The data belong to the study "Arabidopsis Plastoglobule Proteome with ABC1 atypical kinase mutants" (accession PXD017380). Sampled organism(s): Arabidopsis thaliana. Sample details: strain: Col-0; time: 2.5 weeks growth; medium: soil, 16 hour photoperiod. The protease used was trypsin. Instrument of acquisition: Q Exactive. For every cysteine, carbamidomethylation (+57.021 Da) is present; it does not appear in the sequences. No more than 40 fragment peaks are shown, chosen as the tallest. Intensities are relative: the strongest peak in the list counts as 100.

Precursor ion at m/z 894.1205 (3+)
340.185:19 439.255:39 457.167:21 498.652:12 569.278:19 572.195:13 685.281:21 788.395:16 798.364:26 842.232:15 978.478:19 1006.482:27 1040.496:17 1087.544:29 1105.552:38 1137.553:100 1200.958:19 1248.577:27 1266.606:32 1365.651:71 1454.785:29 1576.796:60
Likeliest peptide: YAAISQDSGLVPIVEPEILLDGEHD (fairly confident, 90%)
Mods: none | Molecular formula: C119H186N28O42 | Calculated monoisotopic mass: 2679.3279 Da | Precursor error: +4.4 ppm | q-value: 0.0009 | Precursor neutral mass: 2679.340 Da | Specificity: one end was not made by the enzyme
Peak annotations: 457.17 [y4], 572.20 [y5], 685.28 [y6], 798.36 [y7], 1040.50 [y9], 1137.55 [y10], 569.28 [y10++], 1266.61 [y11], 1365.65 [y12], 788.40 [y14++], 1006.48 [b10], 1105.55 [b11], 1248.58 [y11-H2O], 1087.54 [b11-H2O], 340.19 [int(PEI)], 439.26 [int(PIVE)]